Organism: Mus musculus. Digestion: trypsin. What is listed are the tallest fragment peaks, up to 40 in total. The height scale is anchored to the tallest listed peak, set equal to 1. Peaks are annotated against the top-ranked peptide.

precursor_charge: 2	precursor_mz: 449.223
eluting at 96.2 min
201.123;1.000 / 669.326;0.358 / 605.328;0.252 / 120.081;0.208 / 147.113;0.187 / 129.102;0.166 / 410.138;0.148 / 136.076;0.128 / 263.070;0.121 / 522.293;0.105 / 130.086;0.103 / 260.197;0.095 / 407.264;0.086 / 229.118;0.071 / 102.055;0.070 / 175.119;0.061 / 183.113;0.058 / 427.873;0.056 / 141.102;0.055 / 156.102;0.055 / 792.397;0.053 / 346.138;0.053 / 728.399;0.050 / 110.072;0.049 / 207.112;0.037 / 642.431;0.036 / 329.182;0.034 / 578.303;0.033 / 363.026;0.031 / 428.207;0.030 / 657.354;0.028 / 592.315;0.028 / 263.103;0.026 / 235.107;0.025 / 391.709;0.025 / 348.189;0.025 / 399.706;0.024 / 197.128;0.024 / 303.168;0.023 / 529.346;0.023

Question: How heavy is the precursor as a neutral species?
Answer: Result 896.431 Da; calc: (m/z − 1.00728) × 2.

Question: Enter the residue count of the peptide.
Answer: Its length is 7 residues.

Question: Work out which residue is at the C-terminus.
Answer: Lysine (K)

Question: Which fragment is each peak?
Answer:
y1 147.11
y2 260.20
y3 407.26
y4 522.29
y5 669.33
y6++ 391.71
b2 229.12
y1-H2O 129.10
y1-NH3 130.09
y5-CH4SO 605.33
a2 201.12
internal DF-CO 235.11
internal M[Oxidation]D 263.07
internal DF 263.10
internal M[Oxidation]DF 410.14
immonium F 120.08

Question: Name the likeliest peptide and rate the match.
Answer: DIM[Oxidation]DFLK
Estimated probability: 99%

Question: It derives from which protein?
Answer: UDP-glucuronosyltransferase 3A2 (Ugt3a2, Q8JZZ0), residues 128 to 134; the same sequence is also encoded elsewhere (other genes: 1).

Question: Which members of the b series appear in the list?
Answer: b2.

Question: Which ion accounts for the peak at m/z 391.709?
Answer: m/z 391.709 is assigned as y6++, that is, the last 6 residues (IMDFLK), charge 2+.